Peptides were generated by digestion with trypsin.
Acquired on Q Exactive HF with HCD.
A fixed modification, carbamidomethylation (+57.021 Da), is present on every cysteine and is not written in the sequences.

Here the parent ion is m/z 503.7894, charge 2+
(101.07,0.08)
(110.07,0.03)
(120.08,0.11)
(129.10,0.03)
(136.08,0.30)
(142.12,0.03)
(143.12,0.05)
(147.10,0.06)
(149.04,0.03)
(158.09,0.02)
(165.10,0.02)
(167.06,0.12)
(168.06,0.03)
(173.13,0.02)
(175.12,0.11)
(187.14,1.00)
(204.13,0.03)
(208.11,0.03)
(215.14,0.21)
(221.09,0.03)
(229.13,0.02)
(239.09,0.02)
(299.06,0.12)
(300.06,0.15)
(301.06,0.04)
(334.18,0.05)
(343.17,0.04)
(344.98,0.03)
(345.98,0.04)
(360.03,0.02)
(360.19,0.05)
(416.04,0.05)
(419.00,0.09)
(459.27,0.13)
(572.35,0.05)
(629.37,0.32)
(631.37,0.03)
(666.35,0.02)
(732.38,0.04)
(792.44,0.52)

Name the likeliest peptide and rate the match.
TLYGIVNAR, confident, 99%

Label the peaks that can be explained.
175.12	y1
459.27	y4
572.35	y5
629.37	y6
792.44	y7
215.14	b2
158.09	y1-NH3
229.13	y2-NH3
343.17	y3-NH3
360.19	b3-H2O
187.14	a2
221.09	internal YG
334.18	internal LYG
136.08	imm(Y)

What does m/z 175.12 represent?
Identity of m/z 175.12: y1 - the last residue (R), charge 1+.

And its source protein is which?
IC97/Casc1 N-terminal domain-containing protein (CHLRE_14g631200v5, A0A2K3CYR5), residues 225 to 233 (other genes whose proteins hold it: 1).